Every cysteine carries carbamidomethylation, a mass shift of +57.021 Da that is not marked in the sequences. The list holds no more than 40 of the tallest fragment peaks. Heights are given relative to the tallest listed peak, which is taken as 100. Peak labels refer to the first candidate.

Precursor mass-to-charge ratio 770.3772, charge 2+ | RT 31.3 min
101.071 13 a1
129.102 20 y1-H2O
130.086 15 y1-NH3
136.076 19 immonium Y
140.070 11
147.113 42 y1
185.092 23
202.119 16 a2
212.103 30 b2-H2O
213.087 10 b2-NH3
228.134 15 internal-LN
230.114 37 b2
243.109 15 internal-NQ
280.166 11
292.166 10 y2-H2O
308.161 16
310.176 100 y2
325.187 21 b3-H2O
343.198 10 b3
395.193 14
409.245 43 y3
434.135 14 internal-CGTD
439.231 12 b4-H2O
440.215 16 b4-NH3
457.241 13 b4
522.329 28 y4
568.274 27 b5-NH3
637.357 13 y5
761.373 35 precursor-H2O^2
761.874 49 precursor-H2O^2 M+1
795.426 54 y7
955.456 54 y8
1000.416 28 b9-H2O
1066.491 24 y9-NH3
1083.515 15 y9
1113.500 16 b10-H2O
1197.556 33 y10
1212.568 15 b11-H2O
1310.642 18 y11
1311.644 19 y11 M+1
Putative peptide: QTLNQCGTDIVYK
Confidence: secure
PTMs: only the fixed ones; Theoretical neutral mass: 1538.7399 Da; Precursor error: -0.0 ppm; Cleavages seen: 10 of 12; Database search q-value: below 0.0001; Order not fixed by the main ion series: Q1-T2, G7-T8

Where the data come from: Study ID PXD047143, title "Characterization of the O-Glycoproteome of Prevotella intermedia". organism=Prevotella intermedia ATCC 25611 = DSM 20706. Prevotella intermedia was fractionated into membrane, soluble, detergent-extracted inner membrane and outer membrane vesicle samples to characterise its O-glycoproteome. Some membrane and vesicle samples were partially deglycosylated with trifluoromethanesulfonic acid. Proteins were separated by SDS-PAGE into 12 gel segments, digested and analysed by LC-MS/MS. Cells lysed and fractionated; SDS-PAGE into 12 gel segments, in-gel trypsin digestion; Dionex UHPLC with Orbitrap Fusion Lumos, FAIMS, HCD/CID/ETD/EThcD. Sample details: strain: ATCC 25611. Proteolysis: trypsin. Mass spectrometer: Orbitrap Fusion Lumos.